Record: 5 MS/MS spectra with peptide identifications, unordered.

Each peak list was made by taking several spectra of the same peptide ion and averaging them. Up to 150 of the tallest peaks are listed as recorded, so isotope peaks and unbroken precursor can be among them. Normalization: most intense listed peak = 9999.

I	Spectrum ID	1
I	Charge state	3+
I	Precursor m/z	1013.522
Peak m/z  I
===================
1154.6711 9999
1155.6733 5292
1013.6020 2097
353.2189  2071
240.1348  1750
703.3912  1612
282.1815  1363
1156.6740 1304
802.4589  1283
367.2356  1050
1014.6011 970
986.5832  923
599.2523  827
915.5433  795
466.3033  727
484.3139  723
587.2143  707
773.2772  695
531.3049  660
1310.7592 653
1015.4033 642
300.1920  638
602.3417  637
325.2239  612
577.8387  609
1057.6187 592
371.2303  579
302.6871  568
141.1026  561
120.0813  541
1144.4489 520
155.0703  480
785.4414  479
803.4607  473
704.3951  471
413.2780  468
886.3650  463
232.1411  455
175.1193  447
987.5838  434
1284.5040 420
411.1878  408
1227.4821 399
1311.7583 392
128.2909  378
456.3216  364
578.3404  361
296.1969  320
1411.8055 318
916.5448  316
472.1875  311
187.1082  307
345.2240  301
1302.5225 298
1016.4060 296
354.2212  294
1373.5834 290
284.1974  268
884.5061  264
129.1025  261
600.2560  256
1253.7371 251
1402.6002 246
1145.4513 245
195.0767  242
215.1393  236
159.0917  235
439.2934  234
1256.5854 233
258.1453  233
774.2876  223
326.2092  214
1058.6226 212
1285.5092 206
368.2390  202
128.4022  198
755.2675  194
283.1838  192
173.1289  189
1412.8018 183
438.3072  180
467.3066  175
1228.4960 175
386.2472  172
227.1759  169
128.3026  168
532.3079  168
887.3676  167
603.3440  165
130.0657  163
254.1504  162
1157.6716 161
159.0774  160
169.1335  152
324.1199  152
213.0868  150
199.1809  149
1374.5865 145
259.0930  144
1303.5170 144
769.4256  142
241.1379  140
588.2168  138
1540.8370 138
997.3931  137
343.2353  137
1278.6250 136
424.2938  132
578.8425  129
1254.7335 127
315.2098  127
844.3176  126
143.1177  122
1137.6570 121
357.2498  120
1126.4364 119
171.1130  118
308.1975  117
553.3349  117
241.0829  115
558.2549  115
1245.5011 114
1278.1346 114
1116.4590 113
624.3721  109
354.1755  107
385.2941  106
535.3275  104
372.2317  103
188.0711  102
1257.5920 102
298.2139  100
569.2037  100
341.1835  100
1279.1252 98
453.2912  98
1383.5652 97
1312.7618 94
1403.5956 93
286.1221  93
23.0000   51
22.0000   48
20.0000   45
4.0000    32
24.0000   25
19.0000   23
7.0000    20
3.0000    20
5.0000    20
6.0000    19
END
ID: VSILAPGMGEDGELEETGVPAALVTAWLGR [99%]
Matched peaks: 1154.6711 -> y11, 1155.6733 -> y11 13C, 353.2189 -> PAAL internal, 240.1348 -> PAA internal, 703.3912 -> y6, 282.1815 -> b3-18, 1156.6740 -> y11 13C2, 802.4589 -> y7, 986.5832 -> y9, 915.5433 -> y8, 466.3033 -> b5-18, 484.3139 -> b5, 587.2143 -> PGMGED internal, 531.3049 -> y4, 1310.7592 -> y13, 300.1920 -> b3, 602.3417 -> y5, 577.8387 -> y11^2, 1057.6187 -> y10, 803.4607 -> y7 13C, 704.3951 -> y6 13C, 413.2780 -> b4, 232.1411 -> y2, 175.1193 -> y1, 987.5838 -> y9 13C, 1311.7583 -> y13 13C, 456.3216 -> a5, 578.3404 -> y11^2 13C, 1411.8055 -> y14, 916.5448 -> y8 13C, 472.1875 -> PGMGE internal, 187.1082 -> b2, 345.2240 -> y3, 354.2212 -> PAAL internal 13C, 284.1974 -> ALV internal, 1253.7371 -> y12, 159.0917 -> imm. W, 1256.5854 -> b13, 258.1453 -> TGV internal, 1058.6226 -> y10 13C, 283.1838 -> b3-18 13C, 1412.8018 -> y14 13C, 467.3066 -> b5-18 13C, 227.1759 -> IL internal, 532.3079 -> y4 13C, 603.3440 -> y5 13C, 254.1504 -> GVP internal, 1157.6716 -> y11 13C3, 159.0774 -> TG internal, 199.1809 -> IL-28 internal, 259.0930 -> EE internal, 769.4256 -> b8, 241.1379 -> PAA internal 13C, 588.2168 -> PGMGED internal 13C, 1278.6250 -> y25^2 13C, 578.8425 -> y11^2 13C2, 1254.7335 -> y12 13C, 143.1177 -> LG-28 internal, 171.1130 -> LG internal, 553.3349 -> PAALVT internal, 241.0829 -> EE-18 internal, 1278.1346 -> y25^2, 1257.5920 -> b13 13C, 298.2139 -> ILA internal, 1279.1252 -> y25^2 13C2, 1312.7618 -> y13 13C2, 286.1221 -> PGM internal

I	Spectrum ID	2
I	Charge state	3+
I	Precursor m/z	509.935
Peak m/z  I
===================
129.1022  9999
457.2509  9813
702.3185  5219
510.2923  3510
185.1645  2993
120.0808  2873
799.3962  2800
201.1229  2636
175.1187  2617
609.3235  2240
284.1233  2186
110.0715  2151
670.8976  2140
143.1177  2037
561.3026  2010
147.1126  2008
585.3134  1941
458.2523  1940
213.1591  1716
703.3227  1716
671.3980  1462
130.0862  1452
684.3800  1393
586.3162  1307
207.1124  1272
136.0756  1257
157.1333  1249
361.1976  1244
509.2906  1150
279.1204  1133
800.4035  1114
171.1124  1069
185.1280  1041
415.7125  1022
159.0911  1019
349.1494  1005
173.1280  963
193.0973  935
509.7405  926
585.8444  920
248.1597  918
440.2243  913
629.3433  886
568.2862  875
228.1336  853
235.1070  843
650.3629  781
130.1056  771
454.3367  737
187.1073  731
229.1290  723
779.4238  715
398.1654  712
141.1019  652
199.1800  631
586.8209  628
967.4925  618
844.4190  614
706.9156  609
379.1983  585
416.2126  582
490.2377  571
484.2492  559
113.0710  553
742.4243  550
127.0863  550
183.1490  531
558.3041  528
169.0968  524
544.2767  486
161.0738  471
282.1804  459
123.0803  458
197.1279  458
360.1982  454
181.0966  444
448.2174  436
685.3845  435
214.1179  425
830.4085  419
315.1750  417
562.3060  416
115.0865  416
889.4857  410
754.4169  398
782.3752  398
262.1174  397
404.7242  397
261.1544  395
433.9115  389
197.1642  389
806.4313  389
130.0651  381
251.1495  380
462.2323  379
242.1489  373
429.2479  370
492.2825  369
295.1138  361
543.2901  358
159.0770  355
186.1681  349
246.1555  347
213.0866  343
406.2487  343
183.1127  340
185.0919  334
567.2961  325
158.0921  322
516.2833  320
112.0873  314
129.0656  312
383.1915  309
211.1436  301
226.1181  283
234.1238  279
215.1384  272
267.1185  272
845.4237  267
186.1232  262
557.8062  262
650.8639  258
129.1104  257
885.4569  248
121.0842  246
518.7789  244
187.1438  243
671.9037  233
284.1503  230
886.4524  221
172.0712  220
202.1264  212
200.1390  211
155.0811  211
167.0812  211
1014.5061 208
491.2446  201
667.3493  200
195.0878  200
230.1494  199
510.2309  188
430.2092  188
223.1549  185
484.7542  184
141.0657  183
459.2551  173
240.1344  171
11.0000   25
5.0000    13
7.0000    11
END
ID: VLSFNPADVQPNAR [99%]
Matched peaks: 457.2509 -> y4, 185.1645 -> a2, 120.0808 -> imm. F, 799.3962 -> y7, 175.1187 -> y1, 284.1233 -> PAD internal, 561.3026 -> b5, 585.3134 -> y5, 458.2523 -> y4 13C, 213.1591 -> b2, 684.3800 -> y6, 586.3162 -> y5 13C, 800.4035 -> y7 13C, 349.1494 -> SFN internal, 440.2243 -> y4-17, 568.2862 -> y5-17, 229.1290 -> y4^2, 398.1654 -> NPAD internal, 967.4925 -> y9, 844.4190 -> b8, 484.2492 -> y9^2, 544.2767 -> b5-17, 282.1804 -> b3-18, 360.1982 -> y3, 685.3845 -> y6 13C, 562.3060 -> b5 13C, 782.3752 -> y7-17, 462.2323 -> LSFN internal, 429.2479 -> b4-18, 543.2901 -> b5-18, 186.1681 -> a2 13C, 246.1555 -> y2, 158.0921 -> y1-17, 112.0873 -> imm. R-17, 383.1915 -> PADV internal, 845.4237 -> b8 13C, 129.1104 -> imm. R, 121.0842 -> imm. F 13C, 667.3493 -> y6-17, 430.2092 -> FNPA internal, 484.7542 -> y9^2 13C, 459.2551 -> y4 13C2

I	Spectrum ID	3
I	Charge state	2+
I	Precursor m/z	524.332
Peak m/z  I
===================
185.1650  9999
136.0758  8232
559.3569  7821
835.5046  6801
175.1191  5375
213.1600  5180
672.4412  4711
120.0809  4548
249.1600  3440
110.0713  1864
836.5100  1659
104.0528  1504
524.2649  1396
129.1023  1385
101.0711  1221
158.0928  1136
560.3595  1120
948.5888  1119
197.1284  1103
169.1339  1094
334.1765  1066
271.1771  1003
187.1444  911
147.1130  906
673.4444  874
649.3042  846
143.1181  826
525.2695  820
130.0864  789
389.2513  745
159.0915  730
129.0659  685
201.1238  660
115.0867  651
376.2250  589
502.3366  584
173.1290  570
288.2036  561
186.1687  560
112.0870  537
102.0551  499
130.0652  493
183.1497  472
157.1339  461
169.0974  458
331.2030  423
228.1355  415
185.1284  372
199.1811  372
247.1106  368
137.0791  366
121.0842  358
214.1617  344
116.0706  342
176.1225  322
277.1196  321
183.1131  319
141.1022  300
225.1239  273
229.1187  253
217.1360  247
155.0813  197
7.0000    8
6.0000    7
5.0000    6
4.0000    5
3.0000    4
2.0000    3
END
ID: VLYIGITLR [99%]
Matched peaks: 185.1650 -> a2, 136.0758 -> imm. Y, 559.3569 -> y5, 835.5046 -> y7, 175.1191 -> y1, 213.1600 -> b2, 672.4412 -> y6, 836.5100 -> y7 13C, 158.0928 -> y1-17, 560.3595 -> y5 13C, 948.5888 -> y8, 334.1765 -> YIG internal, 271.1771 -> y2-17, 673.4444 -> y6 13C, 389.2513 -> y3, 376.2250 -> b3, 502.3366 -> y4, 288.2036 -> y2, 186.1687 -> a2 13C, 112.0870 -> imm. R-17, 137.0791 -> imm. Y 13C, 214.1617 -> b2 13C, 176.1225 -> y1 13C

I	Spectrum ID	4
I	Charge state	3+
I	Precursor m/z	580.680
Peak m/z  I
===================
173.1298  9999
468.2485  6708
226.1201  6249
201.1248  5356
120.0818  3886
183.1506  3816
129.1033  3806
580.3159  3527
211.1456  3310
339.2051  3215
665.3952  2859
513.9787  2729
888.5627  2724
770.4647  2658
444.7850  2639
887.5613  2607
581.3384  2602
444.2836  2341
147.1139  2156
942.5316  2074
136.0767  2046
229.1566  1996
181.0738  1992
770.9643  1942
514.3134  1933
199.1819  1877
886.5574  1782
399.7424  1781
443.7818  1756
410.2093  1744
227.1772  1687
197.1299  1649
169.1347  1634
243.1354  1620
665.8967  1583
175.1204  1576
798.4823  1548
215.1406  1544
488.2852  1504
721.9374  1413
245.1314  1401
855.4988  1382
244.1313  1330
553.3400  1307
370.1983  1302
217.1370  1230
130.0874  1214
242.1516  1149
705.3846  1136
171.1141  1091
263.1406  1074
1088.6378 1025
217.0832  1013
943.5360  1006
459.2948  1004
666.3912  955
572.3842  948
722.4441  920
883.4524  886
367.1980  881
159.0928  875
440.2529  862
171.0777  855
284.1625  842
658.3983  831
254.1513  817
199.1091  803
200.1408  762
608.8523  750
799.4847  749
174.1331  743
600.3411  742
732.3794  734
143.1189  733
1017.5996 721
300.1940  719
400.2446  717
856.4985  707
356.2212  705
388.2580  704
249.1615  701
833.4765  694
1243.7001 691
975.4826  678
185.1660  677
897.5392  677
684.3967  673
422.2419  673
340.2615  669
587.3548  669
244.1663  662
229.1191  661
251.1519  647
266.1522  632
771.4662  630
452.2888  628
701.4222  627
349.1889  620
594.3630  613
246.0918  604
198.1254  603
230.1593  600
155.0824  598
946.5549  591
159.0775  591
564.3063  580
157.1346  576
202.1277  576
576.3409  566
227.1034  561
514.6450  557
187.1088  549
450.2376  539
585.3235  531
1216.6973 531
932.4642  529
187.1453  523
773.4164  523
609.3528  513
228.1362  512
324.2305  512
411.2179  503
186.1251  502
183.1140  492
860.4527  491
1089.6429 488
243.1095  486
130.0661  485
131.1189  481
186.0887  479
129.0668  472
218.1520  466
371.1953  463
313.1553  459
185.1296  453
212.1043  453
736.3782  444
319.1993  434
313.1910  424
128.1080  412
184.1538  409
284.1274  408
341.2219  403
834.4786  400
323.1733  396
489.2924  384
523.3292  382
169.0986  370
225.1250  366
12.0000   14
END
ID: TVPLIQAALKESGLTAK [99%]
Matched peaks: 173.1298 -> a2, 201.1248 -> b2, 129.1033 -> y1-18, 665.3952 -> y13^2, 513.9787 -> y15^3, 770.4647 -> y15^2, 147.1139 -> y1, 770.9643 -> y15^2 13C, 514.3134 -> y15^3 13C, 665.8967 -> y13^2 13C, 721.9374 -> y14^2, 130.0874 -> y1-17, 705.3846 -> y7, 1088.6378 -> y11, 666.3912 -> y13^2 13C2, 722.4441 -> y14^2 13C, 200.1408 -> y2-18, 608.8523 -> y12^2, 174.1331 -> a2 13C, 600.3411 -> y12-17^2, 1017.5996 -> y10, 833.4765 -> y8, 771.4662 -> y15^2 13C2, 452.2888 -> PLIQ internal, 594.3630 -> PLIQAA internal, 946.5549 -> y9, 202.1277 -> b2 13C, 576.3409 -> y6, 514.6450 -> y15^3 13C2, 1216.6973 -> y12, 609.3528 -> y12^2 13C, 324.2305 -> PLI internal, 183.1140 -> b2-18, 1089.6429 -> y11 13C, 218.1520 -> y2, 319.1993 -> y3, 313.1910 -> IQA internal, 834.4786 -> y8 13C, 523.3292 -> PLIQA internal

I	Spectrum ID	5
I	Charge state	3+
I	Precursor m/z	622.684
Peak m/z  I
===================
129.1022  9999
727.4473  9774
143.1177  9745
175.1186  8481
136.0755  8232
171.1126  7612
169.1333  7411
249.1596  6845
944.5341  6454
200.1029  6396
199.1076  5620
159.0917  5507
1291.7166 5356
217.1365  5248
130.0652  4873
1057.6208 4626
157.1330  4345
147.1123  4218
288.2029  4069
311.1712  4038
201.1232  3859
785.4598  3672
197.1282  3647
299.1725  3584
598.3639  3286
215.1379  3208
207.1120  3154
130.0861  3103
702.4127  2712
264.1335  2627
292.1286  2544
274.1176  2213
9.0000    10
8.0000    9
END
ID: VAQYISFLELN(deam)QIAKK [90%]
Matched peaks: 129.1022 -> y1-18, 143.1177 -> a2, 136.0755 -> imm. Y, 171.1126 -> b2, 944.5341 -> y8, 1291.7166 -> y11, 1057.6208 -> y9, 147.1123 -> y1, 299.1725 -> b3, 130.0861 -> y1-17, 702.4127 -> y6

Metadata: Material from Escherichia coli was analysed. Acquired with HCD fragmentation.